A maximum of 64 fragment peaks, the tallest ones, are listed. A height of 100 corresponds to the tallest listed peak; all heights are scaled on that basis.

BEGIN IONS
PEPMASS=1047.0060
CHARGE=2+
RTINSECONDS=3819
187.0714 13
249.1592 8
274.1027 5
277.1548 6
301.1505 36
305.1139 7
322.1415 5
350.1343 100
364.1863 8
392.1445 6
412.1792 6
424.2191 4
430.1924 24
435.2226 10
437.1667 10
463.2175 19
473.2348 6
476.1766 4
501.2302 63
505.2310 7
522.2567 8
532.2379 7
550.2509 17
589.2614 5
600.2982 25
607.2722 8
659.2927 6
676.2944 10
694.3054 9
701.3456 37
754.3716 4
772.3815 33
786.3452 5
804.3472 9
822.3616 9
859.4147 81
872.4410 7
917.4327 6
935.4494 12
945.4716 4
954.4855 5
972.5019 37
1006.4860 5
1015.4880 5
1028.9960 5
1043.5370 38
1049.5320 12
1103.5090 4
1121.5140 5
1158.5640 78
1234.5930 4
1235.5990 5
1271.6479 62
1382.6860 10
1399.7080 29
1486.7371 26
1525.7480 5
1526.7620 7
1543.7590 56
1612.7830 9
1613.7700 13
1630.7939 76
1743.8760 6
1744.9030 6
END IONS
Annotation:
m/z 301.15: y3
m/z 430.19: y4
m/z 501.23: y5
m/z 600.30: y6
m/z 701.35: y7
m/z 772.38: y8
m/z 859.41: y9
m/z 972.50: y10
m/z 1043.54: y11
m/z 1158.56: y12
m/z 1271.65: y13
m/z 1399.71: y14
m/z 1486.74: y15
m/z 1543.76: y16
m/z 1630.79: y17
m/z 1743.88: y18
m/z 872.44: y18 2+
m/z 187.07: b2
m/z 350.13: b3
m/z 463.22: b4
m/z 550.25: b5
m/z 607.27: b6
m/z 694.31: b7
m/z 822.36: b8
m/z 935.45: b9
m/z 1121.51: b11
m/z 1234.59: b12
m/z 412.18: y4-H2O
m/z 754.37: y8-H2O
m/z 954.49: y10-H2O
m/z 1382.69: y14-NH3
m/z 1525.75: y16-H2O
m/z 1612.78: y17-H2O
m/z 1613.77: y17-NH3
m/z 532.24: b5-H2O
m/z 589.26: b6-H2O
m/z 676.29: b7-H2O
m/z 804.35: b8-H2O
m/z 917.43: b9-H2O
m/z 1103.51: b11-H2O
m/z 322.14: a3
m/z 435.22: a4
m/z 522.26: a5
m/z 249.16: YL-CO internal
m/z 277.15: YL internal
m/z 364.19: YLS internal
m/z 1235.60: b12 iso1
m/z 1526.76: y16-H2O iso1
Putative peptide: GEYLSGSQLDALSATVAEGN(-17.03)K
Assignment confidence: likely
Next best: none close
Neutral mass: 2091.997 Da

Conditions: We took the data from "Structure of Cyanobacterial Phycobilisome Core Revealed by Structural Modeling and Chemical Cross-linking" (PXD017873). Organism of origin: Synechocystis sp. PCC 6803 substr. GT-S. Experimental condition: treatment: BS3 chemical cross-linking. The protein sample was treated with trypsin for digestion. Instrument for these spectra: Q Exactive HF.